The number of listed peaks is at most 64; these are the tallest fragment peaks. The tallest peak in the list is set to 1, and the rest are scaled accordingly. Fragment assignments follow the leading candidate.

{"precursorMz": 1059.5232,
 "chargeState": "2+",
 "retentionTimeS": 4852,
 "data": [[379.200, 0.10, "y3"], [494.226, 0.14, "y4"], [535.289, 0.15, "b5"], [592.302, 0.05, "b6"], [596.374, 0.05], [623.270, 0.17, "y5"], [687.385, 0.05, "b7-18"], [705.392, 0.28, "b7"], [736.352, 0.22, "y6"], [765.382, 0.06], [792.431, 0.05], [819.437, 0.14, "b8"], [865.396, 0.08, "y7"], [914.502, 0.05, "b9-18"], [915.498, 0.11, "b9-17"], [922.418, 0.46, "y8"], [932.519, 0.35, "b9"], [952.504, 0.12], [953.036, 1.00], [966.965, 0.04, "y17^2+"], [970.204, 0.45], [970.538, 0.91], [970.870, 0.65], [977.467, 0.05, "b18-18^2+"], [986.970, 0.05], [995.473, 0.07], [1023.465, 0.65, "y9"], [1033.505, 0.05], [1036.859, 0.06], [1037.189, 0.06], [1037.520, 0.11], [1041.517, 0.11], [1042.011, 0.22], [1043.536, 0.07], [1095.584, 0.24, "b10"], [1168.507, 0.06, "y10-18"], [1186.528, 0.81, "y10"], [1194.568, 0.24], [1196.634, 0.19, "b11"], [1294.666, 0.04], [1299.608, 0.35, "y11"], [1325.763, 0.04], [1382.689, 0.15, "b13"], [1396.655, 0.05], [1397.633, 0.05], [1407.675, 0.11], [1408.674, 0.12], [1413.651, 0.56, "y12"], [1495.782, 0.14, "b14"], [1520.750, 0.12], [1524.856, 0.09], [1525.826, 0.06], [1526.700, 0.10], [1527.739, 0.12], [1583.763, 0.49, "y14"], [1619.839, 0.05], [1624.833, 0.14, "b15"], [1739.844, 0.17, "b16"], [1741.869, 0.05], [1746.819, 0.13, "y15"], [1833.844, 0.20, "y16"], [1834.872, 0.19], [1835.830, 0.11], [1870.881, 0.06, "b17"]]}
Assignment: GKVSYGLNLYTGEIEDMTK
Certainty: 99%
Alternative assignments: nothing close
Chemical formula: C93H148N22O32S
Precursor mass error: -1.5 ppm
Explained intensity: 55%
Bond coverage: 16 of 18
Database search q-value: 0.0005
Precursor neutral mass: 2117.032 Da
Order not shown by the fragments: G1-K2, T18-K19

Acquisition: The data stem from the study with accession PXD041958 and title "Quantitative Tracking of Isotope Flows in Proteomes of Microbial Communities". Sample conditions: organism: acid mine drainage microbial community; material: biofilm; time: time point 0; setting: laboratory bioreactor, 40 °C, aerobic. The proteins had been digested by trypsin. These are CID spectra acquired on LTQ Orbitrap Velos.